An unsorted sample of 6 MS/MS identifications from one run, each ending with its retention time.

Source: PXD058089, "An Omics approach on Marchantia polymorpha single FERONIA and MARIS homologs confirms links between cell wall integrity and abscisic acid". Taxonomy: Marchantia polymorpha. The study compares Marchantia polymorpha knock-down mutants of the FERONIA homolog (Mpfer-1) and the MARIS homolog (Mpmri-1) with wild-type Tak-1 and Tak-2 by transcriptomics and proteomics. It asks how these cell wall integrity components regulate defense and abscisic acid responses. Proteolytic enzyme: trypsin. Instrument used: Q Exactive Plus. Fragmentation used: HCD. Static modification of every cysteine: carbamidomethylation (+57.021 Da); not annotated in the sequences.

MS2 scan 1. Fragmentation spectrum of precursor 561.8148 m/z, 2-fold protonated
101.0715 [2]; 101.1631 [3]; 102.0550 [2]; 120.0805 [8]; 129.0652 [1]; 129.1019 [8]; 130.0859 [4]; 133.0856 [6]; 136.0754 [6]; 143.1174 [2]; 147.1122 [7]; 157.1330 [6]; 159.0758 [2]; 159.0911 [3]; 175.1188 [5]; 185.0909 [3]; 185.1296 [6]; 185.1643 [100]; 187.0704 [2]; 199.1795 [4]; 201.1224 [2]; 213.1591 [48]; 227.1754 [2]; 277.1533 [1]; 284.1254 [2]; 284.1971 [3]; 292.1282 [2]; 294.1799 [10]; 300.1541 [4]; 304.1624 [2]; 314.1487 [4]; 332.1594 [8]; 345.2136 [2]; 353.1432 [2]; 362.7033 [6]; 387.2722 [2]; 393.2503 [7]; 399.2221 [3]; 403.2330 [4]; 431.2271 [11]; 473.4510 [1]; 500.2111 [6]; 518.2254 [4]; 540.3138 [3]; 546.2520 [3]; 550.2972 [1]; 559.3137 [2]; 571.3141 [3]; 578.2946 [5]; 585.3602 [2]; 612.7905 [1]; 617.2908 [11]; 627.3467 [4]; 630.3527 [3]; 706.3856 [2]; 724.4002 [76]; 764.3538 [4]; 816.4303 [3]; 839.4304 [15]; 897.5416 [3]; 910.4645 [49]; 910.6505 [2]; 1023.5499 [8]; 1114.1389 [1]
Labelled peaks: 147.1122: y1 +K, 294.1799: y2 +F, 393.2503: y3 +V, 540.3138: y4 +F, 627.3467: y5 +S, 724.4002: y6 +P, 362.7033: y6(2+), 839.4304: y7 +D, 910.4645: y8 +A, 1023.5499: y9 +L, 213.1591: b2 +VL, 284.1971: b3 +A, 399.2221: b4 +D, 129.1019: y1-H2O, 130.0859: y1-NH3, 277.1533: y2-NH3, 706.3856: y6-H2O, 185.1643: a2, 157.1330: int. LA-CO, 159.0758: int. AD-CO, 185.0909: int. PS, 185.1296: int. LA, 187.0704: int. AD, 284.1254: int. ADP, 300.1541: int. LAD, 314.1487: int. PSF-H2O, 332.1594: int. PSF, 431.2271: int. PSFV, 578.2946: int. PSFVF, 120.0805: immonium F
Proposed peptides:
1. VLADPSFVFK | 0.99
RT (min): 80.1

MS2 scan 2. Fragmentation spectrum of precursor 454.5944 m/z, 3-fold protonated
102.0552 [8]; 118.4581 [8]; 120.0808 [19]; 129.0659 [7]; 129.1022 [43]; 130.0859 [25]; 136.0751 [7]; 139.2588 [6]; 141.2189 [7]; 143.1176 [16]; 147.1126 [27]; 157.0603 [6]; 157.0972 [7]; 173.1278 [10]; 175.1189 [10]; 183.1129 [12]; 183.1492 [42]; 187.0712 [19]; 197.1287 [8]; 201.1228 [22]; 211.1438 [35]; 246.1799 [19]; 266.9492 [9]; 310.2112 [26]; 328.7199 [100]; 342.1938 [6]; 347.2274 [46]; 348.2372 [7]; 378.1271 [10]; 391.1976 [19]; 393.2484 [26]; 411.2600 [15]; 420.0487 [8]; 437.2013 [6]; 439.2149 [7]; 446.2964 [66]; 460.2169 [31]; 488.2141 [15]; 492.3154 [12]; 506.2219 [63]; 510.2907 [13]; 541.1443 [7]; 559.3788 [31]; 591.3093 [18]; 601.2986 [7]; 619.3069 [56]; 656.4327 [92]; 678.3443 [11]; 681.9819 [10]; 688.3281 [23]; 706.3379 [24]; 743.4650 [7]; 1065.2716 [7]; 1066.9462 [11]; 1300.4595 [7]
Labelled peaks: 147.1126: y1 +K, 246.1799: y2 +V, 347.2274: y3 +T, 446.2964: y4 +V, 559.3788: y5 +I, 656.4327: y6 +P, 328.7199: y6(2+), 743.4650: y7 +S, 391.1976: b3 +KFD, 506.2219: b4 +D, 619.3069: b5 +L, 706.3379: b6 +S, 129.1022: y1-H2O, 130.0859: y1-NH3, 488.2141: b4-H2O, 601.2986: b5-H2O, 688.3281: b6-H2O, 591.3093: a5, 678.3443: a6, 173.1278: int. LS-CO, 183.1129: int. LS-H2O, 183.1492: int. PI-CO, 201.1228: int. LS, 211.1438: int. PI, 310.2112: int. PIV, 378.1271: int. FDD, 411.2600: int. LSPI, 120.0808: immonium F
Proposed peptides:
1. KFDDLSPIVTVK | 0.99
RT (min): 72.2

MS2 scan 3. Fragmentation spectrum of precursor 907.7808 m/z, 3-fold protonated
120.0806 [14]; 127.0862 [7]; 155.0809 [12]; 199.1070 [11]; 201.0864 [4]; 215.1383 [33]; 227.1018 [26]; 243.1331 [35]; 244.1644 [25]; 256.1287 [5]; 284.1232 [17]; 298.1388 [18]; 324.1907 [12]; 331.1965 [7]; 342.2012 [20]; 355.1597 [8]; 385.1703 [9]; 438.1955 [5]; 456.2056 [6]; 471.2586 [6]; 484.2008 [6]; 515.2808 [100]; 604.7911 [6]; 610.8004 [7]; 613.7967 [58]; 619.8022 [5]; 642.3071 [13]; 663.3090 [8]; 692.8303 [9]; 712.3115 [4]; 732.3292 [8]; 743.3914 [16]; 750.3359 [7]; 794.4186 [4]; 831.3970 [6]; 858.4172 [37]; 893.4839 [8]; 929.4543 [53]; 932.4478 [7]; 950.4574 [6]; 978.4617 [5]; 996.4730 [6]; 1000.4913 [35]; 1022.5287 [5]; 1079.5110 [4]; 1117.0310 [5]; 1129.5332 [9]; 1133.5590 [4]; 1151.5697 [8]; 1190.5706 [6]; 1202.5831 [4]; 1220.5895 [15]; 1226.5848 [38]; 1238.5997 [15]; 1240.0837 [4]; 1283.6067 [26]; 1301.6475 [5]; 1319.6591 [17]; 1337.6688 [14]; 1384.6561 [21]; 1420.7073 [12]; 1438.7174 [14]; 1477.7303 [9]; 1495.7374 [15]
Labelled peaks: 244.1644: y2 +PK, 331.1965: y3 +S, 515.2808: y5 +PS, 743.3914: y7 +EV, 858.4172: y8 +D, 929.4543: y9 +A, 1000.4913: y10 +A, 1129.5332: y11 +E, 1226.5848: y12 +P, 613.7967: y12(2+), 1283.6067: y13 +G, 642.3071: y13(2+), 1384.6561: y14 +T, 692.8303: y14(2+), 1117.0310: y22(2+), 1190.5706: y23(2+) +F, 243.1331: b2 +EI, 342.2012: b3 +V, 794.4186: b7, 893.4839: b8 +V, 1022.5287: b9 +E, 1151.5697: b10 +E, 1238.5997: b11 +S, 619.8022: b11(2+), 1337.6688: b12 +V, 1438.7174: b13 +T, 1495.7374: b14 +G, 932.4478: b18(2+), 604.7911: y12-H2O(2+), 324.1907: b3-H2O, 471.2586: b4-H2O, 1133.5590: b10-H2O, 1220.5895: b11-H2O, 610.8004: b11-H2O(2+), 1319.6591: b12-H2O, 1420.7073: b13-H2O, 1477.7303: b14-H2O, 215.1383: a2, 127.0862: int. GP-CO, 155.0809: int. GP, 199.1070: int. PE-CO, 201.0864: int. EA, 227.1018: int. PE, 256.1287: int. TGP, 284.1232: int. GPE, 298.1388: int. PEA, 355.1597: int. GPEA, 385.1703: int. TGPE, 484.2008: int. PEAAD, 663.3090: int. PAHVEE, 120.0806: immonium F
Proposed peptides:
1. EIVFPAHVEESVTGPEAADEVPSSPK | 0.99
RT (min): 78.8

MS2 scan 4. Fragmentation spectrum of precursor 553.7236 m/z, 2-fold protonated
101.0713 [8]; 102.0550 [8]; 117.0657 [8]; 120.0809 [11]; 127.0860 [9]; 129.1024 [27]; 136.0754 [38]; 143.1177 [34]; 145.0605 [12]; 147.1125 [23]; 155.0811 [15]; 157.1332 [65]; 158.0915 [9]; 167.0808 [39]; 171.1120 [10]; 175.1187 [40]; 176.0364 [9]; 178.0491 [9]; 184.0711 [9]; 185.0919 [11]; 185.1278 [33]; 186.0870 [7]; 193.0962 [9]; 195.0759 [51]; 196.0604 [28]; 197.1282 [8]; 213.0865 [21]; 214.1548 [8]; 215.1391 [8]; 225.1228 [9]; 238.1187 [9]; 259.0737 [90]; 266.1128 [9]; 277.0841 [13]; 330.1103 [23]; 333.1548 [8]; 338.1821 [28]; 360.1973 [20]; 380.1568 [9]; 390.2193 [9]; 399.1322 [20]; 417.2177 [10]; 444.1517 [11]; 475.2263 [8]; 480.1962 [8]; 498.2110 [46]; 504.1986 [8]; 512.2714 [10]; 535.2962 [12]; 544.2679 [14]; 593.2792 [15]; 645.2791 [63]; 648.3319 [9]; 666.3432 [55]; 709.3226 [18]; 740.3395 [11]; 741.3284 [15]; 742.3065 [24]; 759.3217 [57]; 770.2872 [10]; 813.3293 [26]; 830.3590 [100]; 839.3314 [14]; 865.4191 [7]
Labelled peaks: 175.1187: y1 +R, 338.1821: y2 +Y, 498.2110: y3 +C, 645.2791: y4 +F, 759.3217: y5 +N, 830.3590: y6 +A, 277.0841: b2 +EM[Oxidation], 158.0915: y1-NH3, 813.3293: y6-NH3, 213.0865: b2-CH4SO, 259.0737: b2-H2O, 330.1103: b3-H2O, 444.1517: b4-H2O, 102.0550: a1, 186.0870: int. AN, 333.1548: int. ANF, 120.0809: immonium F, 136.0754: immonium Y
Proposed peptides:
1. EM[Oxidation]ANFCYR | 0.99
RT (min): 37.2

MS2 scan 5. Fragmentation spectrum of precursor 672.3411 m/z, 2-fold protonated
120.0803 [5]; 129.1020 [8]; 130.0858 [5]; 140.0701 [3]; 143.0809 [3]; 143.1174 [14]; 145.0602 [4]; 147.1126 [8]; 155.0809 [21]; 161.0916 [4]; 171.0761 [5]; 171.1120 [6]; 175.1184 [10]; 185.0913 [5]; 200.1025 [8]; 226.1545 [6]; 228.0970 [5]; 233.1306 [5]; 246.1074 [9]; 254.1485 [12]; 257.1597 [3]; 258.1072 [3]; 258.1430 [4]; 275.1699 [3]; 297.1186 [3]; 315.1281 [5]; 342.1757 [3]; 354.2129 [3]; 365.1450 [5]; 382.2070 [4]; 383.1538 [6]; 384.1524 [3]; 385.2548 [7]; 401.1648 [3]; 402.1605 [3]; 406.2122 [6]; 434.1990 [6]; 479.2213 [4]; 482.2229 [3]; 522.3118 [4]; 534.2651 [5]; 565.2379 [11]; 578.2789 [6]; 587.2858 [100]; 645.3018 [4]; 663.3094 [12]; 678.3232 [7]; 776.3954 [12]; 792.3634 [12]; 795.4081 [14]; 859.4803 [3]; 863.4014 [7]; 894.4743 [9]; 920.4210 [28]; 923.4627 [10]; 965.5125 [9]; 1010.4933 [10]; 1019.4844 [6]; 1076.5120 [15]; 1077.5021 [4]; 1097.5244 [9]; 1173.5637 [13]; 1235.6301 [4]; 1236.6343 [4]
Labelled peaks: 175.1184: y1 +R, 434.1990: y4 +SGD, 565.2379: y5 +M, 678.3232: y6 +L, 792.3634: y7 +N, 863.4014: y8 +A, 920.4210: y9 +G, 1019.4844: y10 +V, 1076.5120: y11 +G, 1173.5637: y12 +P, 587.2858: y12(2+), 171.1120: b2 +AV, 578.2789: y12-H2O(2+), 143.1174: a2, 155.0809: int. PG, 254.1485: int. VPG, 342.1757: int. VGAN, 382.2070: int. PGVGA
Proposed peptides:
1. AVPGVGANLMSGDR | 0.99
Likely interfering peptide: SGTSSFLEQMQK [z=2] - 145.0602: b2, 147.1126: y1, 246.1074: b3, 275.1699: y2, 406.2122: y3, 534.2651: y4, 663.3094: y5, 776.3954: y6, 923.4627: y7, 1010.4933: y8, 1097.5244: y9
RT (min): 65.0

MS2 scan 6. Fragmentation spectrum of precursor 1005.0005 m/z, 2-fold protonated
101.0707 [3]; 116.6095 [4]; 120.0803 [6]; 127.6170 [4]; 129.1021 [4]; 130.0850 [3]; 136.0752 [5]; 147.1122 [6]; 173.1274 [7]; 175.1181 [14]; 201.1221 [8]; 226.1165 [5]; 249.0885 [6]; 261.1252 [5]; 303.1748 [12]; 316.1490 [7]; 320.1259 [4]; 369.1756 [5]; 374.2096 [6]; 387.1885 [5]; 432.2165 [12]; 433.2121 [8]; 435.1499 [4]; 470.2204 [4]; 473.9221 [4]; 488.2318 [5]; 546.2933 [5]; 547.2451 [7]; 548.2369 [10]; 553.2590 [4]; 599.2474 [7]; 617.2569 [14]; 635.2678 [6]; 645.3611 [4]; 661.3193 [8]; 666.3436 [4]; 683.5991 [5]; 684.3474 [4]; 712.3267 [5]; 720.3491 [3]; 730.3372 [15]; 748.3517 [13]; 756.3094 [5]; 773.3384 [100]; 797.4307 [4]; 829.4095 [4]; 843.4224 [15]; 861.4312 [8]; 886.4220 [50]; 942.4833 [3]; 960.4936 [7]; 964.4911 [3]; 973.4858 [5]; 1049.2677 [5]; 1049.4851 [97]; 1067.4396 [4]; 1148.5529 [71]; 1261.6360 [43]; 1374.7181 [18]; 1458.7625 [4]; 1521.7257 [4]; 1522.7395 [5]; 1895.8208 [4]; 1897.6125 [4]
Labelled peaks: 175.1181: y1 +R, 303.1748: y2 +Q, 432.2165: y3 +E, 547.2451: y4 +D, 773.3384: y6 +PE, 886.4220: y7 +L, 1049.4851: y8 +Y, 1148.5529: y9 +V, 1261.6360: y10 +L, 1374.7181: y11 +L, 201.1221: b2 +SL, 316.1490: b3 +D, 387.1885: b4 +A, 488.2318: b5 +T, 635.2678: b6 +M[Oxidation], 748.3517: b7 +L, 861.4312: b8 +L, 960.4936: b9 +V, 756.3094: y6-NH3, 369.1756: b4-H2O, 470.2204: b5-H2O, 617.2569: b6-H2O, 730.3372: b7-H2O, 797.4307: b8-CH4SO, 843.4224: b8-H2O, 942.4833: b9-H2O, 173.1274: a2, 249.0885: int. TM[Oxidation], 261.1252: int. M[Oxidation]L, 320.1259: int. ATM[Oxidation], 374.2096: int. M[Oxidation]LL, 433.2121: int. ATM[Oxidation]L, 435.1499: int. DATM[Oxidation], 101.0707: immonium Q, 136.0752: immonium Y
Proposed peptides:
1. SLDATM[Oxidation]LLVYLPEDEQR | 0.99
RT (min): 90.5